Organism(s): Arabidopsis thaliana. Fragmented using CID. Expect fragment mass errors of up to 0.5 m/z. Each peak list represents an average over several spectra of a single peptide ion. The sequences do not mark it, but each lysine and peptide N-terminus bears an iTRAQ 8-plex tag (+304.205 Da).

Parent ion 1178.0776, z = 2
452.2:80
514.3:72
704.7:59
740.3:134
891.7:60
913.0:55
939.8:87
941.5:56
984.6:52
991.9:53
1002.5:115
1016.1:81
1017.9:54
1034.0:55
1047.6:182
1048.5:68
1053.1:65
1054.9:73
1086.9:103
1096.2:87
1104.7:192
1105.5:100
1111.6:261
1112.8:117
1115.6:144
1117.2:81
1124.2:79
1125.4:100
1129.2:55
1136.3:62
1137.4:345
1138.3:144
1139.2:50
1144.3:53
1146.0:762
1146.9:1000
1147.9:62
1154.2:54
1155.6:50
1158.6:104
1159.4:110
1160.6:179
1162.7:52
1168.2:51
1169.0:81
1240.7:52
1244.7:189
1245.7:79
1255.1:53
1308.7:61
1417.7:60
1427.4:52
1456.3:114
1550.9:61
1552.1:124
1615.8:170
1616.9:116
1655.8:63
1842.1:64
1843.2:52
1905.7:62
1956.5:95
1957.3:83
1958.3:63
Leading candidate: M(ox)LGFGIGDELFDLIDHNE, probability 99%
Modified residues: oxidation on M1
Molecular formula: C98[13C]7H159N24[15N]O34S
Theoretical neutral mass: 2354.1407 Da
Intensity explained: 27%
Bond coverage: 8 of 17
Order taken from the database: L2-D8, F11-D12, D15-H16
Ion assignments:
452.2:80 "b1"
514.3:72 "y4"
704.7:59 "?"
740.3:134 "y6"
891.7:60 "?"
913.0:55 "?"
939.8:87 "?"
941.5:56 "?"
984.6:52 "y8-H2O"
991.9:53 "?"
1002.5:115 "y8"
1016.1:81 "?"
1017.9:54 "?"
1034.0:55 "?"
1047.6:182 "b16 2+"
1048.5:68 "?"
1053.1:65 "?"
1054.9:73 "?"
1086.9:103 "?"
1096.2:87 "?"
1104.7:192 "b17 2+"
1105.5:100 "?"
1111.6:261 "b8"
1112.8:117 "?"
1115.6:144 "y9"
1117.2:81 "?"
1124.2:79 "?"
1125.4:100 "?"
1129.2:55 "?"
1136.3:62 "?"
1137.4:345 "?"
1138.3:144 "?"
1139.2:50 "?"
1144.3:53 "?"
1146.0:762 "?"
1146.9:1000 "?"
1147.9:62 "?"
1154.2:54 "?"
1155.6:50 "?"
1158.6:104 "?"
1159.4:110 "?"
1160.6:179 "?"
1162.7:52 "?"
1168.2:51 "?"
1169.0:81 "parent-H2O 2+"
1240.7:52 "b9"
1244.7:189 "y10"
1245.7:79 "y10 isotope"
1255.1:53 "?"
1308.7:61 "?"
1417.7:60 "?"
1427.4:52 "?"
1456.3:114 "?"
1550.9:61 "?"
1552.1:124 "?"
1615.8:170 "b12"
1616.9:116 "b12 isotope"
1655.8:63 "?"
1842.1:64 "b14"
1843.2:52 "b14 isotope"
1905.7:62 "?"
1956.5:95 "?"
1957.3:83 "?"
1958.3:63 "?"